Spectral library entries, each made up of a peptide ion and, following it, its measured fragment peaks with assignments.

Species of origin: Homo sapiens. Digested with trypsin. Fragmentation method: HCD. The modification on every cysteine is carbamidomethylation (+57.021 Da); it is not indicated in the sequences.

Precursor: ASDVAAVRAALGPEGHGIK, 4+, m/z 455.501
110.071 14 <H immonium>; 113.071 11; 127.087 10; 129.102 8 <y1-H2O>; 130.086 7 <y1-NH3>; 131.081 38 <a2>;
141.066 9 <b2-H2O>; 142.086 7; 143.118 10 <int(VA-CO)>; 147.113 13 <y1>; 157.061 10; 159.076 24 <b2>;
171.113 7 <int(VA)>; 175.071 8 <int(SD-CO)>; 187.107 83 <int(DV-CO)>; 195.087 5 <int(GH)>; 203.066 14 <int(SD)>; 215.102 20 <int(DV)>;
256.093 18 <b3-H2O>; 274.103 15 <b3>; 284.124 6 <int(GPE)>; 286.139 5 <int(DVA)>; 302.134 7 <int(SDV)>; 317.218 15 <y3>;
345.177 5 <a4>; 369.200 23 <y7++>; 373.172 4 <b4>; 397.711 17 <y8++>; 398.252 5 <int(AAVR)>; 469.287 9;
476.264 4; 478.205 4 <int(PEGHG)>; 482.945 7 <y15+++>; 511.296 15 <y5>; 512.320 5; 540.324 15;
551.809 5; 558.799 7; 565.808 5; 591.288 4 <int(PEGHGI)>; 594.317 22; 615.340 4;
622.329 6 <y6-H2O>; 625.415 5; 636.861 4; 639.392 10; 640.331 10; 643.858 4;
648.310 4; 650.859 7; 652.874 14 <y13++>; 653.393 16; 654.411 4; 679.386 7 <y14-H2O++>;
688.393 41 <y14++>; 710.430 17; 714.906 11 <y15-H2O++>; 723.911 100 <y15++>; 737.393 16 <y7>; 773.446 10 <y16++>;
794.415 21 <y8>; 907.500 5 <y9>; 936.525 5; 993.547 6
Reliability: high, 99%

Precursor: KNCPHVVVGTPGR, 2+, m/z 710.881
101.108 7 <a1>; 104.053 6; 110.072 14 <H immonium>; 129.103 50; 130.087 7; 132.077 6;
147.113 9; 175.120 15 <y1>; 226.118 9 <b2-NH3>; 233.096 4; 235.119 17 <int(PH)>; 237.135 8 <int(HV)>;
243.146 5 <b2>; 244.112 5; 258.147 5 <int(VGT)>; 261.091 7; 275.082 10 <int(NC)>; 294.157 8;
312.167 14 <y3-NH3>; 329.194 25 <y3>; 385.166 5 <b3-H2O>; 386.149 10 <b3-NH3>; 390.133 7; 403.177 17 <b3>;
430.245 5 <y4>; 461.268 21 <y9++>; 472.351 19; 487.263 35 <y5>; 509.794 11 <y10++>; 580.802 5 <y11-H2O++>;
581.296 4 <y11-NH3++>; 586.332 39 <y6>; 589.810 15 <y11++>; 620.280 5; 637.292 7 <b5>; 638.314 7 <y12-NH3++>;
646.831 30 <y12++>; 685.400 78 <y7>; 688.868 6; 693.360 5; 701.877 19 <precursor-H2O++>; 702.367 47 <precursor-NH3++>;
708.362 10 <a6>; 719.333 6 <b6-NH3>; 736.358 14 <b6>; 778.369 5; 784.470 40 <y8>; 807.420 4;
813.364 11; 835.425 12 <b7>; 862.426 7; 915.421 6; 916.422 7; 921.529 17 <y9>;
934.495 9 <b8>; 974.554 8; 1013.428 5; 1018.581 100 <y10>; 1064.509 6; 1092.568 8 <b10>;
1165.581 8; 1178.583 28; 1179.569 19; 1292.638 11
Reliability: high, 99%

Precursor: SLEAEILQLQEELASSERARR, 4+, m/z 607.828
101.072 6 <Q immonium>; 102.056 10 <E immonium>; 110.072 5; 120.081 7; 129.103 8; 130.087 4;
131.119 4; 136.077 5; 143.118 6; 147.114 7; 155.082 5; 157.134 4;
173.093 7 <int(EA-CO)>; 173.129 100 <a2>; 175.120 22 <y1>; 183.077 7 <int(EA-H2O)>; 197.129 6; 199.181 4 <int(IL-CO)>;
201.088 12 <int(EA)>; 201.124 33 <b2>; 215.139 9 <int(LE-CO)>; 227.176 4 <int(IL)>; 242.151 10 <int(LQ)>; 243.134 6 <int(LE)>;
312.120 5 <int(EAE-H2O)>; 312.156 11 <b3-H2O>; 314.173 8 <int(LEA)>; 330.130 12 <int(EAE)>; 330.167 13 <b3>; 397.209 4;
425.204 4; 443.214 4 <int(LEAE)>; 466.757 4 <y8++>; 512.235 4 <b5-H2O>; 523.296 8 <y9++>; 539.789 4;
540.288 4; 552.296 5; 552.626 11; 576.243 4; 587.818 10 <y10++>; 595.993 5 <y15+++>;
640.368 22; 643.337 7 <b6>; 652.343 18 <y11++>; 697.036 6; 698.350 4; 700.718 5;
707.369 6 <y12-H2O++>; 707.860 8 <y12-NH3++>; 716.374 22 <y12++>; 734.399 7; 737.392 5; 743.392 7 <y19+++>;
764.406 9 <y13-NH3++>; 772.915 30 <y13++>; 807.416 6; 827.942 5 <y14-H2O++>; 828.430 11 <y14-NH3++>; 836.944 26 <y14++>;
884.472 4 <b8>; 884.972 6 <y15-NH3++>; 893.488 25 <y15++>; 950.028 7 <y16++>
Reliability: high, 99%

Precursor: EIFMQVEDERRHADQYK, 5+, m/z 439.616
101.072 11 <Q immonium>; 102.056 13 <a1>; 103.055 4; 104.053 10 <M immonium>; 110.072 37 <H immonium>; 120.081 100 <F immonium>;
129.066 8; 129.103 41 <y1-H2O>; 130.066 3; 130.087 27 <y1-NH3>; 134.994 4; 136.076 45 <Y immonium>;
143.119 8; 147.113 29 <y1>; 159.113 3; 183.113 9; 197.129 23; 199.145 5;
201.124 4; 203.119 3; 204.136 4; 215.140 18 <a2>; 225.125 9 <b2-H2O>; 242.151 15;
243.134 16 <b2>; 251.122 8; 275.126 5; 294.182 3; 318.152 3; 372.194 22 <b3-H2O>;
383.194 12; 390.205 16 <b3>; 401.539 37 <y9+++>; 402.213 8; 434.721 3; 434.970 3;
482.897 25 <y11+++>; 505.225 5; 511.270 5; 515.920 51 <y12+++>; 528.754 3; 529.304 4;
537.282 9 <y8++>; 537.569 9; 538.260 3; 546.931 4; 552.604 8; 552.931 80;
554.763 18; 558.612 15 <y13+++>; 559.271 7; 591.271 3; 601.805 5 <y9++>; 602.286 9 <y14+++>;
610.278 26; 618.789 11; 651.302 9 <y15+++>; 674.305 19; 686.324 8; 723.837 3 <y11++>;
726.278 4; 742.347 4; 755.840 9; 792.338 3
Reliability: high, 99%

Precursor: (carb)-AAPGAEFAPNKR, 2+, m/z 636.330
101.072 4; 102.056 4 <E immonium>; 110.072 15; 115.051 19 <b1>; 120.081 6 <F immonium>; 129.103 33;
130.087 8; 136.076 13; 141.103 4; 147.113 12; 155.082 17 <int(PG)>; 158.093 4 <a2>;
166.087 4; 175.119 21 <y1>; 183.113 5; 185.165 4; 186.088 9 <b2>; 198.124 4;
200.140 12; 201.087 5 <int(AE)>; 201.125 4; 204.135 7; 209.104 7; 212.140 5;
226.119 26 <int(APG)>; 228.135 5; 244.166 3; 246.182 4; 276.139 3; 277.156 6;
309.158 3; 324.131 4; 327.168 4; 340.163 4 <b4>; 355.162 25 <int(PGAE)>; 390.239 4;
405.181 4 <int(GAEF)>; 466.753 7 <y8++>; 474.234 4; 495.264 8 <y9++>; 497.285 3 <y4-NH3>; 502.230 8 <int(PGAEF)>;
514.311 34 <y4>; 522.311 11; 534.787 4 <y10-H2O++>; 535.282 4 <y10-NH3++>; 543.790 100 <y10++>; 573.270 9 <int(PGAEFA)>;
579.308 10 <y11++>; 585.349 28 <y5>; 614.829 4; 629.327 4; 732.416 48 <y6>; 751.397 4;
752.402 5; 861.462 25 <y7>; 932.500 11 <y8>; 947.583 11; 989.520 30 <y9>; 994.535 5;
1027.459 6; 1043.607 8; 1062.603 4; 1086.571 22 <y10>
Reliability: high, 99%

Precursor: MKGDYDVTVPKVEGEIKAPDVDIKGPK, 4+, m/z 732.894
102.056 5 <E immonium>; 104.054 8 <M immonium>; 120.081 9; 129.103 100 <y1-H2O>; 136.076 13 <Y immonium>; 147.113 6 <y1>;
175.120 6; 187.072 7; 199.181 5; 201.123 4; 213.088 5; 226.155 12 <y2-H2O>;
227.176 8; 244.166 6 <y2>; 260.143 7 <b2>; 301.187 11 <y3>; 372.151 8; 427.183 4 <int(PDVD)>;
451.149 4 <int(GDYD)>; 484.775 17 <y9++>; 485.286 8; 520.296 8 <y10++>; 542.369 8 <y5>; 614.351 15;
640.330 13 <int(PKVEGE)>; 640.699 7 <y18+++>; 641.383 6; 654.344 5 <b18+++>; 657.400 5 <y6>; 671.422 6;
700.388 8; 710.281 6 <b6>; 727.435 7; 753.416 14; 756.465 9 <y7>; 758.455 25;
788.443 5; 789.439 5 <y15-H2O++>; 798.436 5 <y15++>; 809.347 7 <b7>; 847.975 6 <y16++>; 871.534 14;
881.525 5; 890.474 9 <y25+++>; 891.489 5; 907.426 5; 910.398 7 <b8>; 918.481 4;
934.537 5; 952.551 8; 953.604 30; 955.626 4; 960.546 20 <y18++>; 961.048 26 <y18++ 13C>;
968.544 45 <y9>; 1009.468 13 <b9>; 1010.440 5; 1015.464 5; 1039.580 18 <y10>; 1047.540 6;
1060.614 5 <y20++>; 1167.683 6 <y11>; 1242.689 7; 1243.673 6
Reliability: high, 99%